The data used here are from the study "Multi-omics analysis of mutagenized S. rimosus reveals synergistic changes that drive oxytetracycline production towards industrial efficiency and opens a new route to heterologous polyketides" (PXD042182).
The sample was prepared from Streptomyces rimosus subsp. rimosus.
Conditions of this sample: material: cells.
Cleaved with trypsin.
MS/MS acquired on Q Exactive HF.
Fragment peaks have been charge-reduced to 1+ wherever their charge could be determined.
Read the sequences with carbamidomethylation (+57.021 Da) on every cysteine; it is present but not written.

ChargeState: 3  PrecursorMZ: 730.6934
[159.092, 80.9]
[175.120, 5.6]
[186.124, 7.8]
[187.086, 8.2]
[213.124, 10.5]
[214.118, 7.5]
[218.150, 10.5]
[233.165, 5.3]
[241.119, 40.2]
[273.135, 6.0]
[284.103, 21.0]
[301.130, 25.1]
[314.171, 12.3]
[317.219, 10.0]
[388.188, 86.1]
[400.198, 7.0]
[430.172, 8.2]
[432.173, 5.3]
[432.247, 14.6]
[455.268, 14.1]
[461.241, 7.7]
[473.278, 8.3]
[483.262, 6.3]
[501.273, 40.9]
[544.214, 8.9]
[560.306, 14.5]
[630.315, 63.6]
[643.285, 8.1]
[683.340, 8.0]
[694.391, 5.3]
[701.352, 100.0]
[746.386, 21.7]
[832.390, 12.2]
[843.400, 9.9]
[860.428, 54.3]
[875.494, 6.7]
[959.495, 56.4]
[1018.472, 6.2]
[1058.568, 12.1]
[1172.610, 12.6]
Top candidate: [Delta:H(2)C(2)]-VDFIEAMWNVVNWQDVAK
Reliability: very likely, 90%
Not ruled out: nothing close
Monoisotopic mass: 2189.0616 Da; Share of listed intensity explained: 91%; Cleavages seen: 15 of 17; Source protein: Superoxide dismutase (sodF1, A0ABY3Z643); Position in protein: 180-197; Measured neutral mass: 2189.058 Da; Order not fixed by the main ion series: V1-D2, A17-K18
Interpreted peaks:
[159.092, 80.9] "imm(W)"
[175.120, 5.6] "n/a"
[186.124, 7.8] "internal NV-CO"
[187.086, 8.2] "n/a"
[213.124, 10.5] "a2"
[214.118, 7.5] "internal NV"
[218.150, 10.5] "y2"
[233.165, 5.3] "n/a"
[241.119, 40.2] "b2"
[273.135, 6.0] "internal WN-CO"
[284.103, 21.0] "n/a"
[301.130, 25.1] "internal WN"
[314.171, 12.3] "internal IEA"
[317.219, 10.0] "y3"
[388.188, 86.1] "b3"
[400.198, 7.0] "internal WNV"
[430.172, 8.2] "internal WQD"
[432.173, 5.3] "internal MWN"
[432.247, 14.6] "y4"
[455.268, 14.1] "n/a"
[461.241, 7.7] "internal FIEA"
[473.278, 8.3] "a4"
[483.262, 6.3] "b4-H2O"
[501.273, 40.9] "b4"
[544.214, 8.9] "internal NWQD"
[560.306, 14.5] "y5"
[630.315, 63.6] "b5"
[643.285, 8.1] "n/a"
[683.340, 8.0] "b6-H2O"
[694.391, 5.3] "n/a"
[701.352, 100.0] "b6"
[746.386, 21.7] "y6"
[832.390, 12.2] "b7"
[843.400, 9.9] "y7-NH3"
[860.428, 54.3] "y7"
[875.494, 6.7] "n/a"
[959.495, 56.4] "y8"
[1018.472, 6.2] "b8"
[1058.568, 12.1] "y9"
[1172.610, 12.6] "y10"